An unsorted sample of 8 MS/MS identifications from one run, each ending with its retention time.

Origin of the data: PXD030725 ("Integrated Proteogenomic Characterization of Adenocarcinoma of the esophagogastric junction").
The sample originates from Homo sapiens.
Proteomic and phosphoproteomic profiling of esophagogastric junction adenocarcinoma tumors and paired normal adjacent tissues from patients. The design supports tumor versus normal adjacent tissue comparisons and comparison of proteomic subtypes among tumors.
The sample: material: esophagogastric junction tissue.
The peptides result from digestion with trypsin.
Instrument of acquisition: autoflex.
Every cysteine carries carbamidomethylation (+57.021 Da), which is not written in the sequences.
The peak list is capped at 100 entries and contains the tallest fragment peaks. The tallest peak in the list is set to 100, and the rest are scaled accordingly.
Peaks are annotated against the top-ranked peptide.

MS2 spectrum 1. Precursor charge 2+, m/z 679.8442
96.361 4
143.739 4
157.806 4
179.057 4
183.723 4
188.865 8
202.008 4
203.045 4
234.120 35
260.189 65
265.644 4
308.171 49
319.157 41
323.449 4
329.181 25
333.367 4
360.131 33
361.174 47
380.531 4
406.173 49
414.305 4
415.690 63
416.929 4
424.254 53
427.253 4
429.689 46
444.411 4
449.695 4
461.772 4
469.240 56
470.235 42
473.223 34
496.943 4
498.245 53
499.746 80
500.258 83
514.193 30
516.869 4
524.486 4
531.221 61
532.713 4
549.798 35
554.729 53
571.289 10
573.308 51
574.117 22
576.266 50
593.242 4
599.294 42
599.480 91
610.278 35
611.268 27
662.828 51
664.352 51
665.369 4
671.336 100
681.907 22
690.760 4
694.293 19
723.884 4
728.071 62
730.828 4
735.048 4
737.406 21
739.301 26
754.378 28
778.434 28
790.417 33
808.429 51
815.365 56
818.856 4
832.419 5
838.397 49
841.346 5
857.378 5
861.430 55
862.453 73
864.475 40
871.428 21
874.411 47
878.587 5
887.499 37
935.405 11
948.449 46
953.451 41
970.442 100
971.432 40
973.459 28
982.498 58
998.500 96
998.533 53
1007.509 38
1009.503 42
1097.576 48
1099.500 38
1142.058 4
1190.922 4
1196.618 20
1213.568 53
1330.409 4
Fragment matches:
790.417 → y6
998.500 → y8 +HA
1097.576 → y9 +V
498.245 → b4
857.378 → b7 +AQC
970.442 → b8 +L
1099.500 → b9 +E
234.120 → a2
671.336 → prec-NH3++
Peptide: NFVHAQCLELK (prob. 99%)
tR = 32.7 min

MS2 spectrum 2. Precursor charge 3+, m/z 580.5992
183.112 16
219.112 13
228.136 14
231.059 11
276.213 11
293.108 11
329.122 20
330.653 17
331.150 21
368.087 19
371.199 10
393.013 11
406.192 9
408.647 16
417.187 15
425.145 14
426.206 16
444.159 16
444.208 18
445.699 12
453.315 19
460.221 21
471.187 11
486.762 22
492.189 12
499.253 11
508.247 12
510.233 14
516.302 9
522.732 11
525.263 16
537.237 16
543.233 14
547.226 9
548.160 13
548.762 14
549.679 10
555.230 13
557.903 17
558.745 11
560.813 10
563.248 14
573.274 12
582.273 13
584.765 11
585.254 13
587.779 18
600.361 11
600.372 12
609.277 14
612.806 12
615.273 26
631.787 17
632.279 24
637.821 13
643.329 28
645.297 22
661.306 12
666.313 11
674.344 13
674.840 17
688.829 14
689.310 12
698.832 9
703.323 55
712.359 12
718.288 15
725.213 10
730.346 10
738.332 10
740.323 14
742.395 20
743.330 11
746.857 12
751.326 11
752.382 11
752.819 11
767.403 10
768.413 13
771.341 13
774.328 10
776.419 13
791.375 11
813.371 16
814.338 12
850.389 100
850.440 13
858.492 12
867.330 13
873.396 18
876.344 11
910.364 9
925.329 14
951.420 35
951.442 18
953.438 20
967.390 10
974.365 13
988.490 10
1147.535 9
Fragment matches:
371.199 → y3 +HSK
632.279 → y5 +TC
703.323 → y6 +A
850.389 → y7 +F
951.442 → y8 +T
746.857 → y13++
460.221 → b4
661.306 → b6 +NS
417.187 → y7-NH3++
631.787 → y11-H2O++
688.829 → y12-NH3++
329.122 → b3-H2O
771.341 → b7-H2O
Peptide: CSVINSQTFATCHSK (prob. 99%)
tR = 23.3 min

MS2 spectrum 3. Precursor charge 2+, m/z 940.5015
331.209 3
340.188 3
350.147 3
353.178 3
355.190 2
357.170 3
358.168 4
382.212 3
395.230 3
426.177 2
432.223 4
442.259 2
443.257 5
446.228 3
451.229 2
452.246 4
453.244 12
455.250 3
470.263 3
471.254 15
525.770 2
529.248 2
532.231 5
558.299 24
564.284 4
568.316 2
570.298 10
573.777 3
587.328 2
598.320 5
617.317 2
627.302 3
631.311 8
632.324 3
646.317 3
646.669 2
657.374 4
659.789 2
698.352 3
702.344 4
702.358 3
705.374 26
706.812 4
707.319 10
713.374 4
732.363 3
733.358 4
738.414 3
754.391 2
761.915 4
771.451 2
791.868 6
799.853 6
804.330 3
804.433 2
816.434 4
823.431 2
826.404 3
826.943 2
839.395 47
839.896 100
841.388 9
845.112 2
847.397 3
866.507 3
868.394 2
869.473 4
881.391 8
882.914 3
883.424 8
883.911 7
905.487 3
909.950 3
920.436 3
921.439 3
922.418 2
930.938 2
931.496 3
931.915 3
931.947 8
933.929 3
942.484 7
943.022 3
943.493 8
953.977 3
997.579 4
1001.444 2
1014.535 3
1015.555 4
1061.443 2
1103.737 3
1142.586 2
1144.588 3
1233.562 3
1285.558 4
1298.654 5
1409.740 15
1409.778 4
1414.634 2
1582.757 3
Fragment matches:
432.223 → y3 +EQR
631.311 → y5 +QA
702.358 → y6 +A
943.493 → y8 +QL
1014.535 → y9 +A
1142.586 → y10 +Q
1409.740 → y13 +PGL
705.374 → y13++
761.915 → y14++ +L
869.473 → y17++ +AGS
358.168 → b5
471.254 → b6 +L
568.316 → b7 +P
738.414 → b9 +GL
453.244 → b6-H2O
443.257 → a6
931.496 → prec-H2O++
Peptide: AAAGSLPGLQAQLAQAEQR (prob. 99%)
tR = 52.5 min

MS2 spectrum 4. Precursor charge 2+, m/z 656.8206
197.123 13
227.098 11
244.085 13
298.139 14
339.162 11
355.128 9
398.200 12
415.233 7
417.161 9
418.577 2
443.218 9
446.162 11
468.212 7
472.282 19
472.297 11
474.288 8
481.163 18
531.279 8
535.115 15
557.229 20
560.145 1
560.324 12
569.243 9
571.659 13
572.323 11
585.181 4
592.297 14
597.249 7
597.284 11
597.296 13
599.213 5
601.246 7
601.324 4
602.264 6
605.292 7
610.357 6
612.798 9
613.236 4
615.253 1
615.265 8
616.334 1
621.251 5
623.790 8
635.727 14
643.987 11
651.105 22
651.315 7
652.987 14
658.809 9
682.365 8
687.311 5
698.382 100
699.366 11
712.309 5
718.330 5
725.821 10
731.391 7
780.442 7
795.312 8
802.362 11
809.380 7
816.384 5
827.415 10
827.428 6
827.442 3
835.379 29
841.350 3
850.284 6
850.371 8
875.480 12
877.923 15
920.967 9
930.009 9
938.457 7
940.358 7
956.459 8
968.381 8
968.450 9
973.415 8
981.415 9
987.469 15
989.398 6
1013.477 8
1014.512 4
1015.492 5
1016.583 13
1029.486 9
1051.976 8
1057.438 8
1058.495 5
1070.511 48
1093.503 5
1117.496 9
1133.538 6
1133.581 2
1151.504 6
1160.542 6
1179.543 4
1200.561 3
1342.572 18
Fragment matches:
472.282 → y4
601.324 → y5 +E
698.382 → y6 +P
827.428 → y7 +E
956.459 → y8 +E
1013.477 → y9 +G
1070.511 → y10 +G
592.297 → y11++ +L
615.265 → b6
712.309 → b7 +P
841.350 → b8 +E
938.457 → y8-H2O
339.162 → b4-H2O
468.212 → b5-H2O
597.249 → b6-H2O
Peptide: ELGGEEPEPSLR (prob. 99%)
tR = 28.2 min

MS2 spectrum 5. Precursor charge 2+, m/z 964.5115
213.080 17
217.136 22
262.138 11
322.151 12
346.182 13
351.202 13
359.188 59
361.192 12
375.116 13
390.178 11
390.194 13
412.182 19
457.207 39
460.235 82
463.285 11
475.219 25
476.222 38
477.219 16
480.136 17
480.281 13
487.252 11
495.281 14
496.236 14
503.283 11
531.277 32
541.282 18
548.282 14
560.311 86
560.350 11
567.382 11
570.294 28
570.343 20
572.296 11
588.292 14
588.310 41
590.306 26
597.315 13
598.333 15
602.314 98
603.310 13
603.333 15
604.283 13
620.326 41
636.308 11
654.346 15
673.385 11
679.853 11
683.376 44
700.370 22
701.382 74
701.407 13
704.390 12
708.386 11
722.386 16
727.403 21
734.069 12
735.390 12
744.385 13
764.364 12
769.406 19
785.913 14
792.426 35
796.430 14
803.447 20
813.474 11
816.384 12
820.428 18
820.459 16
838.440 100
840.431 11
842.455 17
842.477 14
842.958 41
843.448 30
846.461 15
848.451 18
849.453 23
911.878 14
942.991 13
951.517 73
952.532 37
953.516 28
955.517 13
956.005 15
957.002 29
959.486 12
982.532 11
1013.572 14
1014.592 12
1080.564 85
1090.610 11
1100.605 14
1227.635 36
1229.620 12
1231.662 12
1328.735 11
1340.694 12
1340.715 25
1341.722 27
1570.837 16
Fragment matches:
262.138 → y2 +DK
359.188 → y3 +P
460.235 → y4 +T
531.277 → y5 +A
602.314 → y6 +A
838.440 → y8 +HV
951.517 → y9 +L
1080.564 → y10 +E
1340.715 → y12 +LF
727.403 → y13++ +L
842.455 → y15++ +TE
346.182 → b3 +MLT
475.219 → b4 +E
588.310 → b5 +L
701.382 → b6 +L
848.451 → b7 +F
1227.635 → b10 +ELH
820.428 → y8-H2O
457.207 → b4-H2O
570.294 → b5-H2O
683.376 → b6-H2O
959.486 → b8-H2O
217.136 → a2
560.311 → a5
820.459 → a7
955.517 → prec-H2O++
956.005 → prec-NH3++
503.283 → int ELLF
1341.722 → y12 isotope
Peptide: MLTELLFELHVAATPDK (prob. 99%)
tR = 79.9 min

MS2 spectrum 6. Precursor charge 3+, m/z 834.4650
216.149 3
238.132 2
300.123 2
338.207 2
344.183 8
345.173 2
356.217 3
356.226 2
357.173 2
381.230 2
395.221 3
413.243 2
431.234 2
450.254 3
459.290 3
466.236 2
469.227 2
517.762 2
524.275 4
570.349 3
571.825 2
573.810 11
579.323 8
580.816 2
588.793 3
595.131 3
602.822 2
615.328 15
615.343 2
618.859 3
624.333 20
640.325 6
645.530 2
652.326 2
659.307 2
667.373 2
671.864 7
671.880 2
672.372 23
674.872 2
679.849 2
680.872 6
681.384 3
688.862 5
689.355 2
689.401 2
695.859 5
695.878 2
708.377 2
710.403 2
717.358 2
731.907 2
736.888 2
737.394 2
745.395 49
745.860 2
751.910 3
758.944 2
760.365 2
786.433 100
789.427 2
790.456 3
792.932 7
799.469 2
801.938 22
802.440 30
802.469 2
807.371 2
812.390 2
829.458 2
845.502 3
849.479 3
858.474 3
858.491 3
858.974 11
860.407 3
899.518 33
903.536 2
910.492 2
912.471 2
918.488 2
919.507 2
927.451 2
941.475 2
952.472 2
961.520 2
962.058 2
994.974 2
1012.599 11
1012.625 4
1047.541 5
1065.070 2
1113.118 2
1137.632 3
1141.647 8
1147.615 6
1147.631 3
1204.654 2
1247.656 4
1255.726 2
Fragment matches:
459.290 → y4
786.433 → y7 +PET
899.518 → y8 +L
1012.599 → y9 +L
1141.647 → y10 +E
466.236 → b4
579.323 → b5 +I
1047.541 → b9
524.275 → b9++
573.810 → b10++ +V
1247.656 → b11 +T
624.333 → b11++
680.872 → b12++ +L
745.395 → b13++ +E
801.938 → b14++ +L
618.859 → y11-H2O++
615.328 → b11-H2O++
736.888 → b13-NH3++
792.932 → b14-H2O++
849.479 → b15-H2O++
338.207 → int LEL-H2O
356.217 → int LEL
469.227 → int PLEE
640.325 → int PETLQA
737.394 → b13-NH3++ isotope
802.440 → b14++ isotope
Peptide: SQHIIPLEEVTLELLPETLQAK (prob. 99%)
tR = 83.6 min

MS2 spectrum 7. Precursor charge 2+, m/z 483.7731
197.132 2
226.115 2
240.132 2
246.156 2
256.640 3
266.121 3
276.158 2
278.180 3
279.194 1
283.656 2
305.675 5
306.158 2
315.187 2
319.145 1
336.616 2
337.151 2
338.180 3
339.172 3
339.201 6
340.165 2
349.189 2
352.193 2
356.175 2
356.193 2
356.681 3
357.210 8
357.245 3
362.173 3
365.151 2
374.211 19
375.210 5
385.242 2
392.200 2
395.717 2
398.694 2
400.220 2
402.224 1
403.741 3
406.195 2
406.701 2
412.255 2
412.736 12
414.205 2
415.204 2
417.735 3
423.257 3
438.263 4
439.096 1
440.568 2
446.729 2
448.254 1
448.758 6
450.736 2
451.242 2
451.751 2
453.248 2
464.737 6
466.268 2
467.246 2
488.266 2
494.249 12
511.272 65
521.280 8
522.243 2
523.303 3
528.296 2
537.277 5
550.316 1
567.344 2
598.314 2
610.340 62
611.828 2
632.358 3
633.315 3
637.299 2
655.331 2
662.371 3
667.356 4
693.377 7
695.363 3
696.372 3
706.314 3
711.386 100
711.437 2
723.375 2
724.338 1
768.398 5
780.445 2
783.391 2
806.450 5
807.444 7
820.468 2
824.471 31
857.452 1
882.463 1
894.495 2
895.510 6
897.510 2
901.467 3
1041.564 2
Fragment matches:
246.156 → y2 +AR
374.211 → y3 +Q
511.272 → y4 +H
610.340 → y5 +V
305.675 → y5++
711.386 → y6 +T
356.193 → y6++
824.471 → y7 +L
412.736 → y7++
895.510 → y8 +A
448.254 → y8++
357.210 → b4
494.249 → y4-NH3
693.377 → y6-H2O
806.450 → y7-H2O
807.444 → y7-NH3
403.741 → y7-H2O++
339.201 → b4-H2O
438.263 → b5-H2O
352.193 → b7-H2O++
266.121 → int HQ
338.180 → int TVH
385.242 → int ALTV
Peptide: AALTVHQAR (prob. 99%)
tR = 8.3 min

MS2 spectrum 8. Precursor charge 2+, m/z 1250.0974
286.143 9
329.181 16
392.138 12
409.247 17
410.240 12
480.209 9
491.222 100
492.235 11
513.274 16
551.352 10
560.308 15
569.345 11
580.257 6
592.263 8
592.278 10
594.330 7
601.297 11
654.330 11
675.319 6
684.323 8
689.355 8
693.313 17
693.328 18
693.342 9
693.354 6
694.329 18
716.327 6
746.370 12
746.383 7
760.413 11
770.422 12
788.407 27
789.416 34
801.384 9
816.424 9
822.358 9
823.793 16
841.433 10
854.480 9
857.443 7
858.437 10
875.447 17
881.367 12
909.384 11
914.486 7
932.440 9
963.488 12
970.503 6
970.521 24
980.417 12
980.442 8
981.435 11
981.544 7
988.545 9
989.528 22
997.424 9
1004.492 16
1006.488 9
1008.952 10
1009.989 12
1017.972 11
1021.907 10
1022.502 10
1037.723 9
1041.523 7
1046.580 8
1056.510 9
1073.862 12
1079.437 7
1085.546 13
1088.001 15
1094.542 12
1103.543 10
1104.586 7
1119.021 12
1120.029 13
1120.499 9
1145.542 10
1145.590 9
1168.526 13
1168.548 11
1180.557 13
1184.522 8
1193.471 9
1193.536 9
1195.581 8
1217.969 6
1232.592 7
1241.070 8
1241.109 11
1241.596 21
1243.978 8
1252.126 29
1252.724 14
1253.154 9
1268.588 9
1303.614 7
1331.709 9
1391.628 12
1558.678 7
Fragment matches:
491.222 → y4
592.278 → y5 +T
693.328 → y6 +T
822.358 → y7 +E
980.442 → y9 +TG
1180.557 → y11 +SL
1120.029 → y21++
1193.536 → y22++ +F
560.308 → b5
788.407 → b7 +DL
875.447 → b8 +S
988.545 → b9 +I
1103.543 → b10 +D
1232.592 → b11 +E
675.319 → y6-H2O
770.422 → b7-H2O
857.443 → b8-H2O
970.521 → b9-H2O
1085.546 → b10-H2O
1241.070 → prec-H2O++
1241.596 → prec-NH3++
Peptide: LFEAVDLSIDESSLTGETTPCSK (prob. 99%)
tR = 72.2 min